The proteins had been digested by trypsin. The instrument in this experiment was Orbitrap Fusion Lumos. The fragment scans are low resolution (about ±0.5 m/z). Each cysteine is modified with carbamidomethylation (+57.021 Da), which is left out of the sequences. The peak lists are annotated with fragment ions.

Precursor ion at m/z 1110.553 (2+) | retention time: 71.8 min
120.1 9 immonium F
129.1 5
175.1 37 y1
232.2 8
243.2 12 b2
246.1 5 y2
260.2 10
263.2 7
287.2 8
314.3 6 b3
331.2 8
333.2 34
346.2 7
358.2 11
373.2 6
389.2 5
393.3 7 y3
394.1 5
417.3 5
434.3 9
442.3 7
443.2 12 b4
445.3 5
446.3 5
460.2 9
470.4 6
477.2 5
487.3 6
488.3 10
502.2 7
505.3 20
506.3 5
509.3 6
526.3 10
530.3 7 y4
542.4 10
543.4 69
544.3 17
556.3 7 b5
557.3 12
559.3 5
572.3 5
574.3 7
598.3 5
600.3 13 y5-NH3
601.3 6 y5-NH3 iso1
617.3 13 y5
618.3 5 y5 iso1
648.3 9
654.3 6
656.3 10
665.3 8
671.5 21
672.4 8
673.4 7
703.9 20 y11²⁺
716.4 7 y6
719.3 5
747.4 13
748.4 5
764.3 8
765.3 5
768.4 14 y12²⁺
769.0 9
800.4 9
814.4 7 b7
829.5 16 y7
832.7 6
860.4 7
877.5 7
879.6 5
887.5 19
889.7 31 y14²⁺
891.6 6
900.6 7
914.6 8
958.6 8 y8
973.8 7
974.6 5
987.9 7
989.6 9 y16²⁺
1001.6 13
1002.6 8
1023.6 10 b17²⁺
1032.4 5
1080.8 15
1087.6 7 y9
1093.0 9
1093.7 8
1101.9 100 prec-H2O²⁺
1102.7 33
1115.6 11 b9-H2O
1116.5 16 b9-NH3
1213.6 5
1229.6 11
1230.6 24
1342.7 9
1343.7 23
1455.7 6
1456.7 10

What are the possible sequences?
NKAELEEYREELVSHFAR (near certain)

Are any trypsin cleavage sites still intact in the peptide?
Cleavage was missed after K2 and R9, for a total of 2.